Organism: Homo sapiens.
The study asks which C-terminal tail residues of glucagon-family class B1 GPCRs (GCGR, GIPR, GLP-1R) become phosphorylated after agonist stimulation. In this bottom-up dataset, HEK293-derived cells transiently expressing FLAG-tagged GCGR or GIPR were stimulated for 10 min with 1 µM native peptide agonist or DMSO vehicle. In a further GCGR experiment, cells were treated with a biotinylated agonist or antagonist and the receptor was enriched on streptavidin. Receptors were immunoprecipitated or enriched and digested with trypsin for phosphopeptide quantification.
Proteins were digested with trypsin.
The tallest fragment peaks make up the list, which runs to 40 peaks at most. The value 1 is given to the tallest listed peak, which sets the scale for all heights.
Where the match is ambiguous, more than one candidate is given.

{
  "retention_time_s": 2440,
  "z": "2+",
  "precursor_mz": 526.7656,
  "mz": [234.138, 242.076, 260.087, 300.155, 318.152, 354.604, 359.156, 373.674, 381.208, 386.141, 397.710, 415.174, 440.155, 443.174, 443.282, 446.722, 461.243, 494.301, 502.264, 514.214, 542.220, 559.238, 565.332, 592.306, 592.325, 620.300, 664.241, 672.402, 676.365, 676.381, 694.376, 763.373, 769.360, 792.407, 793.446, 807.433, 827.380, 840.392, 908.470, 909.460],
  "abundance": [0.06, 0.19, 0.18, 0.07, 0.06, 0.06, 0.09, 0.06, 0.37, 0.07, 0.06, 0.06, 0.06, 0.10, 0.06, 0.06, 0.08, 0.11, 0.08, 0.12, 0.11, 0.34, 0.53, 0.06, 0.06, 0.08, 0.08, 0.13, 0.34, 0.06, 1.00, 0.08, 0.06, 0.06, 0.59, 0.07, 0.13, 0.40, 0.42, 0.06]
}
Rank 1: (cam)-SDVEAIFSK, 85%
Formula: C46H73N11O17; Calculated monoisotopic mass: 1051.5186 Da; Precursor error: -1.8 ppm; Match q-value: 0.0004; Neutral mass: 1051.517 Da
Fragment assignments:
y6+: 694.376
y7+: 793.446
y5+: 565.332
y8+: 908.470
y3+: 381.208
y6-H2O+: 676.365
b5+: 559.238
b2-H2O+: 242.076
b2+: 260.087
y4+: 494.301
b3+: 359.156
int VEA: 300.155